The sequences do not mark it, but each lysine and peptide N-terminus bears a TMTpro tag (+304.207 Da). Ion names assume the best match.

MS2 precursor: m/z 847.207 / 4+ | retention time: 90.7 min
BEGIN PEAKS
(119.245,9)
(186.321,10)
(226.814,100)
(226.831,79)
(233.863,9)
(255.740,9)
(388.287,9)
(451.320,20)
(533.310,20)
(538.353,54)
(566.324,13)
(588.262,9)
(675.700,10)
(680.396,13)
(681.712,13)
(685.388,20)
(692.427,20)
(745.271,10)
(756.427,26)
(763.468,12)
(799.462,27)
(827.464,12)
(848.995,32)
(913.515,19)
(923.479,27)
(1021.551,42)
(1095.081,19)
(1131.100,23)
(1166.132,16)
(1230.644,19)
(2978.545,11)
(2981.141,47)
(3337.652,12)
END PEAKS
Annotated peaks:
| m/z | ion |
|---|---|
| 451.320 | y1+ |
| 538.353 | y2+ |
| 680.396 | b3+ |
| 685.388 | y3+ |
| 692.427 | y4-CH4SO+ |
| 756.427 | y4+ |
| 763.468 | y5-CH4SO+ |
| 799.462 | b9++ |
| 827.464 | y5+ |
| 848.995 | b10++ |
| 913.515 | b11++ |
| 923.479 | b6+ |
| 1021.551 | b13++ |
| 1095.081 | b14++ |
| 1166.132 | b16++ |
| 1230.644 | b17++ |
Peptide candidates:
- FEVGEGIEKVETDFAAEVAAM(+15.99)SK - confident
Mods: oxidation on M21
Elemental formula: C132[13C]21H244N28[15N]6O48S
Intensity explained: 49%
Order not shown by the fragments: F1-V3, G4-G6, I7-K9, T12-D13

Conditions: Enzyme used for proteolysis: trypsin. Mass spectrometer used: Orbitrap Fusion Lumos.